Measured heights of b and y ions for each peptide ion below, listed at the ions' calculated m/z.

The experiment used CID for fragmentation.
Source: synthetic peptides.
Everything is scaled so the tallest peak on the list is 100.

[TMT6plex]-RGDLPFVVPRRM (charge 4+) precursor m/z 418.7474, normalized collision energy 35
559.31: 7 y4
558.32: 26 b3
508.31: 11 b11 3+
507.80: 10 b7 2+
501.29: 16 y8 2+
462.26: 3 y3
458.27: 11 b6 2+
456.28: 1 b10 3+
452.76: 3 y7 2+
386.27: 100 b1
384.73: 1 b5 2+
379.23: 1 y6 2+
336.21: 5 b4 2+
334.53: 4 y8 3+
280.16: 36 y4 2+
231.63: 3 y3 2+

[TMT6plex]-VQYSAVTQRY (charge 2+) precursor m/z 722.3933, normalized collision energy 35
1115.55: 94 y9
1106.60: 14 b8
987.49: 50 y8
978.55: 33 b7
877.50: 87 b6
824.43: 46 y7
778.43: 63 b5
737.39: 12 y6
707.39: 64 b4
666.36: 19 y5
631.86: 100 b9 2+
620.36: 43 b3
567.29: 24 y4
558.28: 9 y9 2+
494.25: 5 y8 2+
466.24: 10 y3
457.30: 47 b2
369.20: 9 y6 2+
338.18: 4 y2
329.24: 39 b1

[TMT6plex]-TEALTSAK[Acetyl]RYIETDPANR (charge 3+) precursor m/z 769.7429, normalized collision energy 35
1067.05: 2 b17 2+
925.99: 100 b14 2+
903.50: 2 b7
832.46: 3 b6
817.95: 6 b12 2+
753.43: 3 b11 2+
738.38: 2 y12 2+
696.89: 1 b10 2+
673.33: 1 y6
644.38: 2 b4
615.36: 1 b9 2+
460.26: 1 b2
458.23: 7 y8 2+
457.25: 33 y4